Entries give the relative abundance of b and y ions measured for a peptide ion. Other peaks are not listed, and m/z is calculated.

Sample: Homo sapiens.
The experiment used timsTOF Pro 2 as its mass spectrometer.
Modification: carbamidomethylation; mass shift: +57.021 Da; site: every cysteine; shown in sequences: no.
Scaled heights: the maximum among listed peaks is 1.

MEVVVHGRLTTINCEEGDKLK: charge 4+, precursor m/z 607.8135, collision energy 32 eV
261.090 <1.000> "b(2)+"
360.159 <0.601> "b(3)+"
388.292 <0.322> "y(3)+"
459.227 <0.279> "b(4)+"
489.732 <0.601> "y(8)++"
546.753 <0.640> "y(9)++"
560.340 <0.793> "y(5)+"
603.295 <0.053> "y(10)++"
689.383 <0.562> "y(6)+"
725.895 <0.442> "b(13)++"
752.376 <0.490> "b(7)+"
760.885 <0.370> "y(13)++"
805.911 <0.442> "b(14)++"
818.425 <0.293> "y(7)+"
867.446 <0.279> "y(15)++"
935.976 <0.418> "y(16)++"
978.456 <0.332> "y(8)+"
985.510 <0.389> "y(17)++"
1035.044 <0.231> "y(18)++"
1092.499 <0.308> "y(9)+"
1205.583 <0.447> "y(10)+"

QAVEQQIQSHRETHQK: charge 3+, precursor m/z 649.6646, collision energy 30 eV
299.171 <0.405> "b(3)+"
399.714 <0.687> "y(6)++"
511.760 <0.732> "y(8)++"
513.278 <0.391> "y(4)+"
575.789 <0.468> "y(9)++"
632.331 <0.418> "y(10)++"
642.321 <0.041> "y(5)+"
696.361 <0.304> "y(11)++"
760.390 <0.836> "y(12)++"
798.422 <0.273> "y(6)+"
824.911 <0.586> "y(13)++"
836.911 <0.514> "b(14)++"
874.445 <0.741> "y(14)++"
909.964 <1.000> "y(15)++"
1022.513 <0.318> "y(8)+"

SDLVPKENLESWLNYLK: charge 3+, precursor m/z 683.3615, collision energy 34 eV
316.150 <0.837> "b(3)+"
385.208 <0.207> "b(7)++"
415.219 <0.214> "b(4)+"
423.260 <0.275> "y(3)+"
442.230 <0.179> "b(8)++"
498.772 <0.031> "b(9)++"
537.303 <0.699> "y(4)+"
583.316 <0.288> "y(9)++"
650.387 <0.217> "y(5)+"
768.906 <0.342> "y(12)++"
769.409 <0.237> "b(7)+"
817.433 <1.000> "y(13)++"
836.466 <0.061> "y(6)+"
866.967 <0.309> "y(14)++"
883.452 <0.444> "b(8)+"
923.499 <0.306> "y(7)+"
923.509 <0.255> "y(15)++"
996.536 <0.275> "b(9)+"
1052.541 <0.153> "y(8)+"
1125.579 <0.250> "b(10)+"
1165.625 <0.214> "y(9)+"
1212.611 <0.350> "b(11)+"
1408.711 <0.158> "y(11)+"
1633.858 <0.120> "y(13)+"

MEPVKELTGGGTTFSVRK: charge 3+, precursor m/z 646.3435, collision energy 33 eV
261.090 <0.430> "b(2)+"
402.282 <0.318> "y(3)+"
489.314 <0.256> "y(4)+"
505.275 <0.650> "y(10)++"
555.799 <0.439> "y(11)++"
612.341 <0.520> "y(12)++"
636.383 <0.417> "y(5)+"
676.862 <0.525> "y(13)++"
714.349 <0.318> "b(6)+"
737.430 <0.202> "y(6)+"
740.910 <0.516> "y(14)++"
790.444 <1.000> "y(15)++"
827.433 <0.117> "b(7)+"
838.478 <0.386> "y(7)+"
838.970 <0.794> "y(16)++"
895.500 <0.323> "y(8)+"
903.491 <0.166> "y(17)++"
928.481 <0.058> "b(8)+"
952.521 <0.377> "y(9)+"
1009.543 <0.641> "y(10)+"
1110.590 <0.202> "y(11)+"
1223.674 <0.152> "y(12)+"

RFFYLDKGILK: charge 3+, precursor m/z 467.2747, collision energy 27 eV
393.758 <0.415> "y(7)++"
430.302 <1.000> "y(4)+"
451.245 <0.754> "b(3)+"
485.761 <0.181> "b(7)++"
514.272 <0.464> "b(8)++"
548.824 <0.536> "y(9)++"
558.397 <0.383> "y(5)+"
570.814 <0.843> "b(9)++"
614.309 <0.431> "b(4)+"
622.358 <0.593> "y(10)++"
673.424 <0.568> "y(6)+"
727.393 <0.371> "b(5)+"
786.508 <0.250> "y(7)+"
842.420 <0.431> "b(6)+"
949.572 <0.246> "y(8)+"
970.515 <0.367> "b(7)+"
1027.536 <0.359> "b(8)+"

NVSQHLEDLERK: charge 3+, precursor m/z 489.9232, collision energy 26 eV
432.257 <0.427> "y(3)+"
520.280 <1.000> "y(8)++"
545.341 <0.527> "y(4)+"
627.826 <0.867> "y(10)++"
660.367 <0.433> "y(5)+"
661.328 <0.840> "b(11)++"
677.360 <0.653> "y(11)++"
789.410 <0.253> "y(6)+"
902.494 <0.513> "y(7)+"
1039.553 <0.293> "y(8)+"

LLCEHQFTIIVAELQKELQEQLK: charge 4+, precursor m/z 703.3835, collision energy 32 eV
227.175 <0.375> "b(2)+"
260.197 <0.272> "y(2)+"
387.206 <0.434> "b(3)+"
388.255 <0.198> "y(3)+"
515.245 <0.360> "b(8)++"
516.249 <0.511> "b(4)+"
517.298 <0.261> "y(4)+"
571.787 <0.519> "b(9)++"
572.322 <0.349> "y(9)++"
628.329 <0.360> "b(10)++"
628.864 <0.478> "y(10)++"
677.863 <0.349> "b(11)++"
693.385 <0.423> "y(11)++"
728.904 <0.504> "y(12)++"
758.441 <0.309> "y(6)+"
778.438 <1.000> "y(13)++"
781.366 <0.279> "b(6)+"
834.980 <0.397> "y(14)++"
887.483 <0.276> "y(7)+"
891.522 <0.302> "y(15)++"
928.435 <0.323> "b(7)+"
942.046 <0.419> "y(16)++"
1015.578 <0.235> "y(8)+"
1015.580 <0.357> "y(17)++"
1029.482 <0.323> "b(8)+"
1083.585 <0.213> "b(18)++"
1142.566 <0.272> "b(9)+"
1143.637 <0.125> "y(9)+"
1255.650 <0.331> "b(10)+"
1256.721 <0.085> "y(10)+"

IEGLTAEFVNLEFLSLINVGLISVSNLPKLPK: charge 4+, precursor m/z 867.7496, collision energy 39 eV
243.134 <0.918> "b(2)+"
244.166 <1.000> "y(2)+"
300.155 <0.814> "b(3)+"
498.316 <0.858> "y(9)++"
582.397 <0.612> "y(5)+"
683.427 <0.799> "y(13)++"
714.367 <0.425> "b(7)+"
732.961 <0.634> "y(14)++"
789.983 <0.664> "y(15)++"
846.525 <0.933> "y(16)++"
861.435 <0.448> "b(8)+"
896.556 <0.582> "y(8)+"
903.067 <0.634> "y(17)++"
946.583 <0.732> "y(18)++"
960.504 <0.082> "b(9)+"
995.625 <0.425> "y(9)+"
1003.125 <0.582> "y(19)++"
1074.547 <0.664> "b(10)+"
1076.659 <0.799> "y(20)++"
1082.657 <0.470> "y(10)+"
1141.180 <0.507> "y(21)++"
1195.741 <0.403> "y(11)+"
1197.722 <0.560> "y(22)++"
1254.744 <0.717> "y(23)++"
1304.278 <0.717> "y(24)++"
1316.673 <0.448> "b(12)+"
1365.846 <0.597> "y(13)+"
1463.742 <0.410> "b(13)+"
1464.915 <0.202> "y(14)+"

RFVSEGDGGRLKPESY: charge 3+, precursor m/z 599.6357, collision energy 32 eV
269.113 <0.542> "y(2)+"
338.674 <0.518> "b(6)++"
398.156 <0.621> "y(3)+"
403.245 <0.554> "b(3)+"
490.277 <0.385> "b(4)+"
495.209 <0.657> "y(4)+"
503.769 <0.566> "y(9)++"
531.260 <0.536> "b(10)++"
561.283 <0.843> "y(10)++"
587.802 <0.572> "b(11)++"
589.794 <0.512> "y(11)++"
619.320 <0.759> "b(5)+"
623.304 <0.626> "y(5)+"
651.849 <0.964> "b(12)++"
654.315 <0.524> "y(12)++"
700.376 <0.753> "b(13)++"
736.388 <0.355> "y(6)+"
764.897 <1.000> "b(14)++"
791.368 <0.735> "b(7)+"
808.413 <0.705> "b(15)++"
820.899 <0.542> "y(15)++"
905.411 <0.795> "b(9)+"
1006.532 <0.157> "y(9)+"
1394.655 <0.331> "y(13)+"

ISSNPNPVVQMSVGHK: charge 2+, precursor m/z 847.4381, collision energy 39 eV
288.155 <0.893> "b(3)+"
341.193 <0.694> "y(3)+"
402.198 <0.405> "b(4)+"
527.294 <0.958> "y(5)+"
658.334 <0.620> "y(6)+"
786.393 <0.884> "y(7)+"
885.461 <0.190> "y(8)+"
1081.582 <0.719> "y(10)+"
1167.583 <0.421> "b(11)+"
1195.625 <1.000> "y(11)+"
1292.678 <0.950> "y(12)+"

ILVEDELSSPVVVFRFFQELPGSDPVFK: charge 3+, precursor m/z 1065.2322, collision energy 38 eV
326.244 <0.760> "b(3)+"
455.286 <0.562> "b(4)+"
490.302 <1.000> "y(4)+"
570.313 <0.504> "b(5)+"
605.329 <0.240> "y(5)+"
608.814 <0.827> "y(11)++"
699.356 <0.802> "b(6)+"
812.440 <0.339> "b(7)+"
846.436 <0.611> "y(8)+"
899.472 <0.818> "b(8)+"
907.467 <0.587> "y(15)++"
959.520 <0.595> "y(9)+"
1053.567 <0.735> "b(18)++"
1088.562 <0.628> "y(10)+"
1104.596 <0.785> "y(19)++"
1118.088 <0.562> "b(19)++"
1148.112 <0.719> "y(20)++"
1174.630 <0.438> "b(20)++"
1182.625 <0.471> "b(11)+"
1191.628 <0.504> "y(21)++"
1248.170 <0.703> "y(22)++"
1281.694 <0.587> "b(12)+"
1312.692 <0.917> "y(23)++"
1370.205 <0.397> "y(24)++"
1434.726 <0.331> "y(25)++"
1484.261 <0.355> "y(26)++"

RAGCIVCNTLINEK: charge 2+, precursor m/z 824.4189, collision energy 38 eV
390.198 <0.817> "y(3)+"
445.198 <0.579> "b(4)+"
503.282 <0.512> "y(4)+"
657.350 <0.628> "b(6)+"
817.381 <1.000> "b(7)+"
991.488 <0.860> "y(8)+"
1145.555 <0.281> "b(10)+"
1258.640 <0.488> "b(11)+"